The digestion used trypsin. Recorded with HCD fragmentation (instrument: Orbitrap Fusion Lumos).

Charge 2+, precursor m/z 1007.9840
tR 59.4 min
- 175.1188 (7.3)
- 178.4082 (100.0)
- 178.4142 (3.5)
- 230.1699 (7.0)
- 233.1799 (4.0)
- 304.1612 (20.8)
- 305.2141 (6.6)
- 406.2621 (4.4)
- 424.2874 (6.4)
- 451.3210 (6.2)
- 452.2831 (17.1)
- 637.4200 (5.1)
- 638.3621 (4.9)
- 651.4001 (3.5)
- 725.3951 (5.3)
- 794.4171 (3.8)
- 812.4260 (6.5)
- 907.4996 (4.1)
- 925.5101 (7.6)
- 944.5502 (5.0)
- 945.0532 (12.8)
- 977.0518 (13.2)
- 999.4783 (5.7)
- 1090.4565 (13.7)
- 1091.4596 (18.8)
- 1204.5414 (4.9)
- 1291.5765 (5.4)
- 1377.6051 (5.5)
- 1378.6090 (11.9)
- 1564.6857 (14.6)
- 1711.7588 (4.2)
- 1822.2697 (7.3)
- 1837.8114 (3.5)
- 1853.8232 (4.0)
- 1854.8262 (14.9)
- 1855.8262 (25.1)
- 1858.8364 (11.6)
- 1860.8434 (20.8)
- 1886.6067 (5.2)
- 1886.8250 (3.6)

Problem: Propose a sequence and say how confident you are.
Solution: (tmtpro)-FWSSLPSNVC(cam)NDER, very high, 99%

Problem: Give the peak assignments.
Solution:
y2: 304.1612
b1: 452.2831
y9: 1090.4565
b5: 925.5101
y1: 175.1188
intact tag: 305.2141
b4: 812.4260
a1: 424.2874
prec-NH3²⁺: 999.4783
y12: 1377.6051
b3: 725.3951
b2: 638.3621
b5-H2O: 907.4996
b4-H2O: 794.4171